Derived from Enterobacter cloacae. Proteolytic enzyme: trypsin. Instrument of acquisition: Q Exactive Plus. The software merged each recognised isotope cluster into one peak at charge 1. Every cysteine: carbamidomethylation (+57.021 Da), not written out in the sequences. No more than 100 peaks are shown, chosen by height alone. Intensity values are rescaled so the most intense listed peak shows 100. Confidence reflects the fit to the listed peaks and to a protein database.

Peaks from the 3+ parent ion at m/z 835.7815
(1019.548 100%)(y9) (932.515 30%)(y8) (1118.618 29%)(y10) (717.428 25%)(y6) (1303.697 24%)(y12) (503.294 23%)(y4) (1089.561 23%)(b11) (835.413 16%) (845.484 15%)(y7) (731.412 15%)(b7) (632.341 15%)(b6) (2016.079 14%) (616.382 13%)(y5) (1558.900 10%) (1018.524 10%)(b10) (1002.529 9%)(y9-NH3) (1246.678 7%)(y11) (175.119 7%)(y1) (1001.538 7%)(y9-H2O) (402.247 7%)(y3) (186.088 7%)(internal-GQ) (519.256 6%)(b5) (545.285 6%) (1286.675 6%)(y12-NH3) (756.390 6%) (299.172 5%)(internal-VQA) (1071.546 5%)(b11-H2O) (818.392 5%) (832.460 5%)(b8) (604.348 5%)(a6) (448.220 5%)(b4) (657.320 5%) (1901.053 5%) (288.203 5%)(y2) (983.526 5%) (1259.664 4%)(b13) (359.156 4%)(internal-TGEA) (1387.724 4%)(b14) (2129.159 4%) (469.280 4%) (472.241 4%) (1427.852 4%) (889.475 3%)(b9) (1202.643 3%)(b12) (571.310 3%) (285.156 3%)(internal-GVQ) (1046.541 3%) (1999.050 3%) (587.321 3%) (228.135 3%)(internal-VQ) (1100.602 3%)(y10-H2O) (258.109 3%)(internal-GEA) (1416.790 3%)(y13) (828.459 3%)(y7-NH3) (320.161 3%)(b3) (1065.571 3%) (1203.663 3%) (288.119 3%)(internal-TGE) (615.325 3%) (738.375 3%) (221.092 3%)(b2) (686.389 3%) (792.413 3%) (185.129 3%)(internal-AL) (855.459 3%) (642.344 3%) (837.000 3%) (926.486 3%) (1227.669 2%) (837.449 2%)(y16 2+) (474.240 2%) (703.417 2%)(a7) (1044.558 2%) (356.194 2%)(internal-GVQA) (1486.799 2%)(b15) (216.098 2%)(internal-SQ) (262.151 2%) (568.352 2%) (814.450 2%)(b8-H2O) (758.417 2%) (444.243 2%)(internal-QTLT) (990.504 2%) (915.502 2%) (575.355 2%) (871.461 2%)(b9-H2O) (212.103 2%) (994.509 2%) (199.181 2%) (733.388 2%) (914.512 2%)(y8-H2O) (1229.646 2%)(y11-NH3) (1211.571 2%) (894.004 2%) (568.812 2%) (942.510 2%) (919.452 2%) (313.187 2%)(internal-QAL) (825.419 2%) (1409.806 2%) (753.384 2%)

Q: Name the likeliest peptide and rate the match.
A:
1) YGVQALVTGEALGQVSSQTLTNLR	high, 99%

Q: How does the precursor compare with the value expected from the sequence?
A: Theoretical m/z 835.7818; mass error -0.3 ppm.

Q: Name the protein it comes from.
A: tRNA sulfurtransferase (thiI, A0A2T4XZG5), residues 279 to 302.